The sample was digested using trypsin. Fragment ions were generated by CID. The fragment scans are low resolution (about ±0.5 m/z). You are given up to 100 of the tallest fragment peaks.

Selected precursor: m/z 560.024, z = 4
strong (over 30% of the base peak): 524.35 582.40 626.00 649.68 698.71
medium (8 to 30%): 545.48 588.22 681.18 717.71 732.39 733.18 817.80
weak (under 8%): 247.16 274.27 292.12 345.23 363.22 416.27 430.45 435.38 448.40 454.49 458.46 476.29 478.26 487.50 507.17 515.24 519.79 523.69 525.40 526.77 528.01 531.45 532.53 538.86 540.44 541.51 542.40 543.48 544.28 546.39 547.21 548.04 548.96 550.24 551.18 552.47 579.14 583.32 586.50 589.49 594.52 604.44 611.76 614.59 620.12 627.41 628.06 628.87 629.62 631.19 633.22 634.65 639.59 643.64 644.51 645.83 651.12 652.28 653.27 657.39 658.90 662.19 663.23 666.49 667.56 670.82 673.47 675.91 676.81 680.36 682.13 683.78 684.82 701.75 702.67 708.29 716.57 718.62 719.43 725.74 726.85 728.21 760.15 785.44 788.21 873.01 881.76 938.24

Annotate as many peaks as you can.
681.18 is y11(2+); 716.57 is y12(2+) +A; 817.80 is y14(2+) +DS; 545.48 is y14(3+); 588.22 is y15(3+) +Q; 626.00 is y16(3+) +L; 649.68 is y17(3+) +A; 698.71 is y18(3+) +F; 717.71 is y19(3+) +G; 292.12 is b3 +SGF; 363.22 is b4 +A; 476.29 is b5 +L; 604.44 is b6 +Q

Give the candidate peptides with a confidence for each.
SGFALQDSAGFAERVEHM[Oxidation]LR
Chance of being right: 0.99

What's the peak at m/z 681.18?
Peak at m/z 681.18, assigned y11(2+): the last 11 residues (GFAERVEHMLR), charge 2+.

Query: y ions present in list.
y11, y12, y14, y15, y16, y17, y18 and y19.